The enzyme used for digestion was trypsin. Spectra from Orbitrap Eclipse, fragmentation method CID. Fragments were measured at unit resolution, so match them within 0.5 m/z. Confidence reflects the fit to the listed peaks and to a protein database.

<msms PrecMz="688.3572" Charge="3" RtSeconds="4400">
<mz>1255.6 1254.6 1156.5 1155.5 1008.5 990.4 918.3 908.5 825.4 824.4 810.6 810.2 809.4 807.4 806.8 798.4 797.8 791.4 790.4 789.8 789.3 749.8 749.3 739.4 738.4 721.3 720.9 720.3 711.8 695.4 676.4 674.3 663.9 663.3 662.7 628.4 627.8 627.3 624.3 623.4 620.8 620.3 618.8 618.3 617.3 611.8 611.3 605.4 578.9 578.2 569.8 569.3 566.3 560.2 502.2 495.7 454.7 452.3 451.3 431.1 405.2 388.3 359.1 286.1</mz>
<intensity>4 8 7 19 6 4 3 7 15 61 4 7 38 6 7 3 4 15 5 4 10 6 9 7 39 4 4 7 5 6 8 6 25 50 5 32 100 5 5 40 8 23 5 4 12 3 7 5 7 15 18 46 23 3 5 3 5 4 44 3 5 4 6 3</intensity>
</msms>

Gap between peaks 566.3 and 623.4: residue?
gap=57.1; residue=glycine (G); residue mass=57.0

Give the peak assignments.
451.3 -> y1, 566.3 -> y2, 623.4 -> y3, 738.4 -> y4, 809.4 -> y5, 405.2 -> y5^2+, 908.5 -> y6, 454.7 -> y6^2+, 620.3 -> y9^2+, 695.4 -> b4, 824.4 -> b5, 1008.5 -> b7, 1155.5 -> b8, 578.2 -> b8^2+, 1254.6 -> b9, 627.8 -> b9^2+, 663.3 -> b10^2+, 720.9 -> b11^2+, 749.3 -> b12^2+, 806.8 -> b13^2+, 605.4 -> y3-H2O, 720.3 -> y4-H2O, 791.4 -> y5-H2O, 495.7 -> b7-H2O^2+, 569.3 -> b8-H2O^2+, 618.8 -> b9-H2O^2+, 711.8 -> b11-H2O^2+, 797.8 -> b13-H2O^2+, 452.3 -> y1 isotope, 624.3 -> y3 isotope, 739.4 -> y4 isotope, 825.4 -> b5 isotope, 1156.5 -> b8 isotope, 1255.6 -> b9 isotope

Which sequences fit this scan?
[+304.2071]-GEGFEPSFVADGDK[+304.2071]
Probability: 0.99